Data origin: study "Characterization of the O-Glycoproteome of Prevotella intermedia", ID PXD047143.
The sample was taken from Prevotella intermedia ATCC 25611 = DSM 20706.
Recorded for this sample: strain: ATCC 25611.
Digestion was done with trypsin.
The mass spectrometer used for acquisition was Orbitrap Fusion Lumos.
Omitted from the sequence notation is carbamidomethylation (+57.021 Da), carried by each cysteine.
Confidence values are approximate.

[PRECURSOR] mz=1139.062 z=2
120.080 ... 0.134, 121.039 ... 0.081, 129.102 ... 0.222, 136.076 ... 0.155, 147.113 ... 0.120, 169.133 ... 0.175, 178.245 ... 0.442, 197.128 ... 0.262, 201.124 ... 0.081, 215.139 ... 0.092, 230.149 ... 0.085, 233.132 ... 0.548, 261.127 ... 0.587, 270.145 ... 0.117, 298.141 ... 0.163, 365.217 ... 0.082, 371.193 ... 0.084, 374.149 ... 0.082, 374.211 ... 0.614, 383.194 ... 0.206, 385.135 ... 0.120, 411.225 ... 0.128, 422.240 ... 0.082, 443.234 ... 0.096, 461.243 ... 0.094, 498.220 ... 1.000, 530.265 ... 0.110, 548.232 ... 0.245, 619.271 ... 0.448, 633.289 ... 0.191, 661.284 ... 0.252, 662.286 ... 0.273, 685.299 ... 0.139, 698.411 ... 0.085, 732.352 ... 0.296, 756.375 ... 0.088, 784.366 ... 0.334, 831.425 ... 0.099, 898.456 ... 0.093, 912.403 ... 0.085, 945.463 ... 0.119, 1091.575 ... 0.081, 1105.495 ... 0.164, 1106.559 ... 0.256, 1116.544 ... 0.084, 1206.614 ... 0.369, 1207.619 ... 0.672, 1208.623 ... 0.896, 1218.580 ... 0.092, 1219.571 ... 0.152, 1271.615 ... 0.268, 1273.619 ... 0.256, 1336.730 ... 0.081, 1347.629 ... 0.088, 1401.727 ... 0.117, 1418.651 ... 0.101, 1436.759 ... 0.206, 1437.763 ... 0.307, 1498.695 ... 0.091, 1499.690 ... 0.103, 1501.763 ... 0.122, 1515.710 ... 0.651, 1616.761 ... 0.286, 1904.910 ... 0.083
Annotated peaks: y14 at 1515.710, b3 at 374.211, b2 at 261.127, a2 at 233.132, y6 at 619.271, y7 at 732.352, y15 at 1616.761, b2-CH4SO at 197.128, y5 at 548.232, y1-H2O at 129.102, y10 at 1105.495, internal PAE at 298.141, internal PAELCN at 685.299, internal PAEL at 411.225, y1 at 147.113, y9 at 945.463, internal TPA at 270.145, b5-H2O at 530.265, y14-NH3 13C at 1499.690, y13 at 1418.651, y8 at 831.425, b4-H2O at 443.234, b4 at 461.243, y11 at 1218.580, y14-NH3 at 1498.695, y12 at 1347.629, b7-CH4SO at 698.411, internal CNV at 374.149
Best hit: M(+15.99)ILSSLTPAELCNVIANGDDK
Estimated probability: 99%
PTMs: oxidation on M1; From protein: Holliday junction branch migration complex subunit RuvA (ruvA, A0A2M8M817); Location: 91-111; Observed mass: 2276.109 Da